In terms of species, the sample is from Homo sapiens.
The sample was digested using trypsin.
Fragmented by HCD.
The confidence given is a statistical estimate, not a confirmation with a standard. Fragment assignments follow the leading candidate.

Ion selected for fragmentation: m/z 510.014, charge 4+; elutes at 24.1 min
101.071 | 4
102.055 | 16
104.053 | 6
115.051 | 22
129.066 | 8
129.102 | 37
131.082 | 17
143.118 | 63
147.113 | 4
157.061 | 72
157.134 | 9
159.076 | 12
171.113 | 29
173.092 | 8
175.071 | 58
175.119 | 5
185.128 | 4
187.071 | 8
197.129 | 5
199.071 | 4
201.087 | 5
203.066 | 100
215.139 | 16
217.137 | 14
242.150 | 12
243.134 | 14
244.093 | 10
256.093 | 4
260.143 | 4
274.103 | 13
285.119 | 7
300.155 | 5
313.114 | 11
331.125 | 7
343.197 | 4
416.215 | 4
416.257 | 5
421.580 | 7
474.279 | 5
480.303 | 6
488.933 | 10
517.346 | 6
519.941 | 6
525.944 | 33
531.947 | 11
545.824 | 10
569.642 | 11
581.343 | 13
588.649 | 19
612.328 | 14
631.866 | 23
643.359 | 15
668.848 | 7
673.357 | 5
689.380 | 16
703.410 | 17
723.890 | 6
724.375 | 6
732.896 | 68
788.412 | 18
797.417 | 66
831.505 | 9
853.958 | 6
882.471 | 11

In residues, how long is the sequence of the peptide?
Peptide length = 19 residues.

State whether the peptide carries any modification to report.
No, none.

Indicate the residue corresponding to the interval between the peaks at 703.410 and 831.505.
Gap of 128.095 observed, consistent with residue mass 128.095 for lysine (K).

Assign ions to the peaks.
147.113 -> y1, 517.346 -> y4, 703.410 -> y6, 831.505 -> y7, 416.257 -> y7 2+, 480.303 -> y8 2+, 545.824 -> y9 2+, 581.343 -> y10 2+, 631.866 -> y11 2+, 421.580 -> y11 3+, 689.380 -> y12 2+, 732.896 -> y13 2+, 488.933 -> y13 3+, 797.417 -> y14 2+, 531.947 -> y14 3+, 853.958 -> y15 2+, 569.642 -> y15 3+, 882.471 -> y16 2+, 588.649 -> y16 3+, 612.328 -> y17 3+, 203.066 -> b2, 274.103 -> b3, 331.125 -> b4, 129.102 -> y1-H2O, 723.890 -> y13-H2O 2+, 788.412 -> y14-H2O 2+, 256.093 -> b3-H2O, 313.114 -> b4-H2O, 175.071 -> a2, 101.071 -> AG-CO internal, 129.066 -> AG internal, 143.118 -> GL-CO internal, 159.076 -> DA-CO internal, 171.113 -> GL internal, 173.092 -> TA internal, 187.071 -> DA internal, 197.129 -> TL-H2O internal, 215.139 -> TL internal, 242.150 -> AGL internal, 243.134 -> LE internal, 244.093 -> DAG internal, 260.143 -> MK internal, 300.155 -> GLE internal, 416.215 -> KGET internal, 102.055 -> imm. E, 104.053 -> imm. M

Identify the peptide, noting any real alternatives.
SDAGLESDTAMKKGETLRK, 99%

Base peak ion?
m/z 203.066, ion b2, the first 2 residues (SD), charge 1+.

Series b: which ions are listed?
b2, b3 and b4.

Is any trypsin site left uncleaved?
3 skipped, after K12, K13 and R18.